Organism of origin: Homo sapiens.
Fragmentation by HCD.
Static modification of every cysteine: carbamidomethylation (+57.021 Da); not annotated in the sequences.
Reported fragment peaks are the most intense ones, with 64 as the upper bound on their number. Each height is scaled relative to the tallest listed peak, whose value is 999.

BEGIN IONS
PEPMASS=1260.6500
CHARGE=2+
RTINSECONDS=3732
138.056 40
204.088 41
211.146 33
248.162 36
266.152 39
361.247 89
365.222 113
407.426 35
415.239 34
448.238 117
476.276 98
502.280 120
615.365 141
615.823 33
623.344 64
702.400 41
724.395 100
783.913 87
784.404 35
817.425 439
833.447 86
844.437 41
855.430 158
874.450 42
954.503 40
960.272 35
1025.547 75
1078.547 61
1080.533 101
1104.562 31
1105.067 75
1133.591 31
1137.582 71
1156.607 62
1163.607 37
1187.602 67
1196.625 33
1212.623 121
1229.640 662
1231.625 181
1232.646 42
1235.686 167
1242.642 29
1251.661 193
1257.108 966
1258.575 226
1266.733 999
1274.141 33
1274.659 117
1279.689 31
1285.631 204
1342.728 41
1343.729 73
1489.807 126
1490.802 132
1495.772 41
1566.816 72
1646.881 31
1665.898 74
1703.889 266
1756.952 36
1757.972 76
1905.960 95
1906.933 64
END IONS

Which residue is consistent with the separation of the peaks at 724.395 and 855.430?
Peak-to-peak difference 131.035; matches methionine (M), residue mass 131.040.

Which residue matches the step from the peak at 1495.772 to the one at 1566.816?
Observed 71.044, residue mass 71.037, matched to alanine (A).

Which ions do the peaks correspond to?
y2 = 248.162, y3 = 361.247, y4 = 476.276, y5 = 623.344, y6 = 724.395, y7 = 855.430, y8 = 954.503, y9 = 1025.547, y11 = 1235.686, y15 = 1646.881, y16 = 1703.889, y18 = 1905.960, y20²⁺ = 1078.547, y22²⁺ = 1163.607, b3 = 266.152, b4 = 365.222, b5 = 502.280, b6 = 615.365, b7 = 702.400, b8 = 817.425, b9 = 874.450, b13 = 1285.631, b15 = 1495.772, b16 = 1566.816, b16²⁺ = 783.913, b17 = 1665.898, b17²⁺ = 833.447, b21²⁺ = 1080.533, b23²⁺ = 1187.602, precursor-H2O²⁺ = 1251.661, int IAVM = 415.239

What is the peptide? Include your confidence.
1. PPAVHLSN(+0.98)GPGQEPIAVMTFDLTK (confident)

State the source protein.
Sex hormone-binding globulin (SHBG, P04278), residues 42 to 65.

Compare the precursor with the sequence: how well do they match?
Against the calculated m/z of 1260.6438, the error is +4.9 ppm.